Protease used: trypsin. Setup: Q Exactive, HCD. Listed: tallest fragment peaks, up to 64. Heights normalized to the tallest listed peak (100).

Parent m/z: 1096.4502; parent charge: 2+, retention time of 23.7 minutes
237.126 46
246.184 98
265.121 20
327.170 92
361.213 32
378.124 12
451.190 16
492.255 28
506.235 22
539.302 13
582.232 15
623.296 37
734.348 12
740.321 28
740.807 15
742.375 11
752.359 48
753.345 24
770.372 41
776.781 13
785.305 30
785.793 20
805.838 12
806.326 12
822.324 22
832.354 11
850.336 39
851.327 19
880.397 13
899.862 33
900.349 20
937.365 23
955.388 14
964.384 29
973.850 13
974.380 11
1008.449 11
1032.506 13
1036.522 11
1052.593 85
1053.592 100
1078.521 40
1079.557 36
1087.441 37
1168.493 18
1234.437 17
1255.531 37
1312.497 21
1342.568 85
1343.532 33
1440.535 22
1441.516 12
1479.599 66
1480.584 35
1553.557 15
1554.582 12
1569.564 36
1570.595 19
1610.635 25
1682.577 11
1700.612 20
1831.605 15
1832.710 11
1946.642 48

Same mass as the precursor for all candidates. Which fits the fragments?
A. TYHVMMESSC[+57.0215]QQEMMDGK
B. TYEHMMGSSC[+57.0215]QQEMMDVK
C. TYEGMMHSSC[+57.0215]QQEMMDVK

The answer is C.

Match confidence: very strong
Fragment assignments: 237.126 a(2) | 246.184 y(2) | 265.121 b(2) | 361.213 y(3) | 451.190 b(4) | 492.255 y(4) | 582.232 b(5) | 623.296 y(5) | 740.321 y(12)++ | 776.781 b(13)-NH3++ | 785.305 b(13)++ | 805.838 y(13)++ | 850.336 b(7) | 880.397 y(7) | 899.862 y(15)++ | 937.365 b(8) | 955.388 y(16)-H2O++ | 964.384 y(16)++ | 973.850 b(16)++ | 1008.449 y(8) | 1087.441 parent-H2O++ | 1168.493 y(9) | 1255.531 y(10) | 1312.497 b(11) | 1342.568 y(11) | 1440.535 b(12) | 1479.599 y(12) | 1569.564 b(13) | 1610.635 y(13) | 1682.577 b(14)-H2O | 1700.612 b(14)